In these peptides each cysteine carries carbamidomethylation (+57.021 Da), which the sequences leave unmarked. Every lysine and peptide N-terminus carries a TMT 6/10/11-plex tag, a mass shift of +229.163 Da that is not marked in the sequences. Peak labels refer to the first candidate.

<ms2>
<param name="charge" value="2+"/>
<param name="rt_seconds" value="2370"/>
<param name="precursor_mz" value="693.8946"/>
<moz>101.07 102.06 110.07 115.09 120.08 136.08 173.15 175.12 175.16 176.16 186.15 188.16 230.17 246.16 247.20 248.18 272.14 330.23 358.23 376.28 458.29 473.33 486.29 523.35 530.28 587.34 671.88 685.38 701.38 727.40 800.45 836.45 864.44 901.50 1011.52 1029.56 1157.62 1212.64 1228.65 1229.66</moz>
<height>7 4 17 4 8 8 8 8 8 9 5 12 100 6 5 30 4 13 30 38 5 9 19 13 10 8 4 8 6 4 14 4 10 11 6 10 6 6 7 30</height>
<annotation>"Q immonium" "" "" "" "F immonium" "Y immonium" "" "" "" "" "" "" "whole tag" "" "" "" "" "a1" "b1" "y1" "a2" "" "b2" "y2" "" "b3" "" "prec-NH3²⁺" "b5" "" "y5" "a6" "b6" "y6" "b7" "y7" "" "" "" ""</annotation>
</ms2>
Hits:
#1 QQTGGYFK [99%]
Molecular formula: C58[13C]8H101N13[15N]2O17; Precursor mass error: +2.7 ppm; Matched intensity: 62%; Backbone bonds with an ion: 6 of 7; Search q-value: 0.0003; From protein: Mannose receptor, C type 1b (LOC100709747, A0A669ECC2); Taxon: Oreochromis niloticus; Order not shown by the fragments: none

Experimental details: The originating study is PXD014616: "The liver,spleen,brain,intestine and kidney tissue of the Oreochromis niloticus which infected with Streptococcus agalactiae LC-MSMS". The sample comes from Oreochromis niloticus niloticus. The sample: fraction: 5. Proteins were cut into peptides with trypsin. Fragmentation by HCD; spectra measured on Q Exactive.